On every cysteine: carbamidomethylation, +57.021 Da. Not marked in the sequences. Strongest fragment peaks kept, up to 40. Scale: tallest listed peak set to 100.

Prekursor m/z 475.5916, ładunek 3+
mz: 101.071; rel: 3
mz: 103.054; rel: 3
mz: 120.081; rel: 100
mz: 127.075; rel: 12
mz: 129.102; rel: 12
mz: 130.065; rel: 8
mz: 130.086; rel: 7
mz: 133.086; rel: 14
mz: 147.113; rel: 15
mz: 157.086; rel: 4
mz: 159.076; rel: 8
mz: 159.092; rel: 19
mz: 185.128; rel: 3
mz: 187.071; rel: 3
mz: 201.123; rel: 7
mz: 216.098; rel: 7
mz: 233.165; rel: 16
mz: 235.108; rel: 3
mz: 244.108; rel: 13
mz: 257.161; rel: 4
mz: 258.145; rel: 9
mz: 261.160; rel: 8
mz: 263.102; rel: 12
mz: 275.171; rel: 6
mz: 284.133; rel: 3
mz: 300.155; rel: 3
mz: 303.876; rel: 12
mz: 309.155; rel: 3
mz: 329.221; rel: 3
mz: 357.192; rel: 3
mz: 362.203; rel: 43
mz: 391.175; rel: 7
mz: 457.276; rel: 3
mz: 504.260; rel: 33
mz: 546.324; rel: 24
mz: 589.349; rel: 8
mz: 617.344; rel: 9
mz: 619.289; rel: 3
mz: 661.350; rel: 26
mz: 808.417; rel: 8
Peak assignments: 101.071 -> imm(Q), 120.081 -> imm(F), 129.102 -> y1-H2O, 130.086 -> y1-NH3, 147.113 -> y1, 159.076 -> int. DA-CO, 159.092 -> imm(W), 185.128 -> int. AL, 187.071 -> int. DA, 201.123 -> int. LS, 216.098 -> int. SQ, 233.165 -> a2, 235.108 -> int. FD-CO, 244.108 -> int. WG, 257.161 -> y2-H2O, 258.145 -> y2-NH3, 261.160 -> b2, 263.102 -> int. FD, 275.171 -> y2, 300.155 -> int. DAL, 357.192 -> int. WGI, 362.203 -> y3, 391.175 -> int. FWG, 457.276 -> y4-H2O, 504.260 -> b4, 546.324 -> y5, 589.349 -> a5, 617.344 -> b5, 661.350 -> y6, 808.417 -> y7
Putative peptide: LFWGIFDALSQK
Assignment confidence: confident, 99%
Mods: none | Chemical formula: C70H101N15O17 | Precursor mass error: +2.1 ppm | Intensity explained: 86% | Taxon: Homo sapiens | Neutral mass: 1423.753 Da | Stretches of unproven order: L1-F2, W3-G4, A8-L9

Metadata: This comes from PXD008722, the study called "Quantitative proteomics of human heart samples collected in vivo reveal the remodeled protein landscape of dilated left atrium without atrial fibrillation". The sample material stems from Homo sapiens. The digesting enzyme was trypsin. Instrument and fragmentation method: Q Exactive, HCD.